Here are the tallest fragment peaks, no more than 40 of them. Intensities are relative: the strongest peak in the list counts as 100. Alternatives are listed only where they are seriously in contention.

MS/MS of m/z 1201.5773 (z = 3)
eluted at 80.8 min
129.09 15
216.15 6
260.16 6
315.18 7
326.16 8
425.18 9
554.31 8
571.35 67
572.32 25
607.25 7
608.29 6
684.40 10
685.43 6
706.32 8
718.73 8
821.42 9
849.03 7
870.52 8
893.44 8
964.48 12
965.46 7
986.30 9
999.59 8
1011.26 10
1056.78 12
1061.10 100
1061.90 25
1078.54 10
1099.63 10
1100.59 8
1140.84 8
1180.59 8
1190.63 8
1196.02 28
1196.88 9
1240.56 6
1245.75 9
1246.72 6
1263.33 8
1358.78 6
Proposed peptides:
1) MSMKEVDEQMLNVQNKNSSYFVEWIPNNVK isolated at M+1 (confidence 90%)
Modified residues: none; Molecular formula: C157H245N41O50S3; Monoisotopic mass: 3600.7051 Da; Backbone bonds with an ion: 12 of 29; Neutral mass: 3601.710 Da (M+1 peak); Residues whose order the peaks leave open: M1-E5, E8-Q9, M10-L11, V13-K16, N17-Y20, F21-V22, P26-K30
Fragment annotation: [(571.35, "y5"), (684.40, "y6"), (870.52, "y7"), (999.59, "y8"), (1245.75, "y10"), (849.03, "y14 2+"), (1140.84, "y19 2+"), (607.25, "b5"), (706.32, "b6"), (821.42, "b7"), (1078.54, "b9"), (718.73, "b12 2+"), (129.09, "y1-H2O"), (554.31, "y5-NH3"), (572.32, "y5 iso1"), (1246.72, "y10 iso1")]

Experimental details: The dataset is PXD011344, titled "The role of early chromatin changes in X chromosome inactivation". Species: Mus musculus. Sample details: strain: TX1072 female embryonic stem cell line or derived clone; material: embryonic stem cell nuclear extract; extract: anti-FLAG immunoprecipitation, on-bead digest. The digesting enzyme was trypsin. Mass spectrometer: Orbitrap Fusion. Fragmentation method: HCD. Fragment masses are of low resolution, good to about 0.5 m/z.